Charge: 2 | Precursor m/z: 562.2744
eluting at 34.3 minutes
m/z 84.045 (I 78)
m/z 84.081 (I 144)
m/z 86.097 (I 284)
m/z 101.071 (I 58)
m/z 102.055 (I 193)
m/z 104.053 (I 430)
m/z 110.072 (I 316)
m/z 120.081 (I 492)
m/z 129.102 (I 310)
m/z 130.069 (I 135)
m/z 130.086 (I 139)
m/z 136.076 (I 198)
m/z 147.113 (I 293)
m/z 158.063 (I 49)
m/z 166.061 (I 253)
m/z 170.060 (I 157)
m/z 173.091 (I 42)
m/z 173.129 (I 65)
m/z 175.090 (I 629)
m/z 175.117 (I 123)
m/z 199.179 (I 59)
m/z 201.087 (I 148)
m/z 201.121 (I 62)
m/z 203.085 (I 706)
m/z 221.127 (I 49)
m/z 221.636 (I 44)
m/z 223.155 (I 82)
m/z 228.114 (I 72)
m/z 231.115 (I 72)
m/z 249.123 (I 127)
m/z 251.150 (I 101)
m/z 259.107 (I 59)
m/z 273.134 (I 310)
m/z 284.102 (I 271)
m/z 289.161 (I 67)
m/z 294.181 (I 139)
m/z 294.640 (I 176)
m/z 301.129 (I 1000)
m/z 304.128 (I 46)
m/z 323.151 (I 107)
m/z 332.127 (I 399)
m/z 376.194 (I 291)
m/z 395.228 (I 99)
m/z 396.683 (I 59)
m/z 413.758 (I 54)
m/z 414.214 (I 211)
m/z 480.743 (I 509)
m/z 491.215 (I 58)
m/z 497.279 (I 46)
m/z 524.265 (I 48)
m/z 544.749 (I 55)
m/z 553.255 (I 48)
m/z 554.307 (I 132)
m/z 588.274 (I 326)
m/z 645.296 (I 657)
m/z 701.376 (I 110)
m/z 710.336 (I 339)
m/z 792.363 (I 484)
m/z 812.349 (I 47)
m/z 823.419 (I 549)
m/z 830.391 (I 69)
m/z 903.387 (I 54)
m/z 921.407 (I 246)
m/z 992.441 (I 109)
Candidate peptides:
1. YHLGEETFK - 0.99
Modified residues: none | Molecular formula: C52H74N12O16 | Calculated monoisotopic mass: 1122.5346 Da | Bonds covered: 6 of 8 | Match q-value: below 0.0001 | Protein: Amyloid protein-binding protein 2 (APPBP2, Q92624) | Location: 179-187 | Organism: Homo sapiens | Precursor neutral mass: 1122.534 Da | Order not fixed by the main ion series: G4-E6
Labelled peaks: 147.113: y1; 294.181: y2; 395.228: y3; 710.336: y6; 823.419: y7; 480.743: y8²⁺; 301.129: b2; 414.214: b3; 129.102: y1-H2O; 130.086: y1-NH3; 812.349: b7-H2O; 273.134: a2; 84.045: imm. E-H2O; 84.081: imm. K-NH3; 86.097: imm. L/I; 102.055: imm. E; 110.072: imm. H; 120.081: imm. F; 136.076: imm. Y
Probably mixed in: MAEFGPDSGGR (2+), giving 175.117: y1; 203.085: b2; 289.161: y3; 332.127: b3; 376.194: y4; 588.274: y6; 645.296: y7; 792.363: y8; 921.407: y9; 992.441: y10

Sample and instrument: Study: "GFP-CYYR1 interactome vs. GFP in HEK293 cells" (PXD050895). Sample source (organism): Homo sapiens. Conditions of this sample: strain: HEK293; material: cell lysate; extract: GFP-Trap affinity pull-down. Digestion enzyme: trypsin. The spectra come from Q Exactive HF-X, and fragmentation was by HCD.